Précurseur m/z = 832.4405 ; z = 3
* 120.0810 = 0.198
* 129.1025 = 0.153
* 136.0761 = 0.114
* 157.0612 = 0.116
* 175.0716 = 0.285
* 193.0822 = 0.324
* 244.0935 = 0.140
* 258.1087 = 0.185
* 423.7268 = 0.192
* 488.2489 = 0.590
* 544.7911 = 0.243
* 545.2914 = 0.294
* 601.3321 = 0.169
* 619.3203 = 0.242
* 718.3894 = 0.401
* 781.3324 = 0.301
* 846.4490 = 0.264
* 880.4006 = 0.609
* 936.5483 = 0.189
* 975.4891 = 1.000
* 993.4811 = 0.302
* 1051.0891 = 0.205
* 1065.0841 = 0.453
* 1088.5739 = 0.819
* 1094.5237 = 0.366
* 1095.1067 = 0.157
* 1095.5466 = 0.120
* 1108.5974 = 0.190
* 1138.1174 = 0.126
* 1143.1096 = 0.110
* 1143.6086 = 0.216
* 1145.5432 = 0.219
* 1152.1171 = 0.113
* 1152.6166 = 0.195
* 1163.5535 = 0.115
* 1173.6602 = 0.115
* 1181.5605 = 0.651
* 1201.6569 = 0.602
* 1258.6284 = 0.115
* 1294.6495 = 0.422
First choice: DRSLFVQELLLSTLVREESSSS
Match confidence: very high, 99%
Also possible: none
Monoisotopic mass: 2494.2915 Da
Mass error: +3.3 ppm
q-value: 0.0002
Order not shown by the fragments: D1-F5, R16-E18
Marked peaks: 193.08 [y2] | 781.33 [y7] | 880.40 [y8] | 993.48 [y9] | 1094.52 [y10] | 1181.56 [y11] | 1294.65 [y12] | 619.32 [b5] | 718.39 [b6] | 846.45 [b7] | 423.73 [b7++] | 975.49 [b8] | 488.25 [b8++] | 1088.57 [b9] | 544.79 [b9++] | 1201.66 [b10] | 601.33 [b10++] | 1065.08 [b18++] | 1108.60 [b19++] | 1152.12 [b20++] | 175.07 [y2-H2O] | 1163.55 [y11-H2O] | 1143.11 [b20-H2O++] | 1143.61 [b20-NH3++] | 1173.66 [a10] | 258.11 [internal-QE] | 120.08 [imm(F)] | 545.29 [b9++ 13C] | 1152.62 [b20++ 13C]

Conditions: The proteins underwent Asp-N digestion. The instrument was Orbitrap Exploris 480, and the fragmentation method was HCD.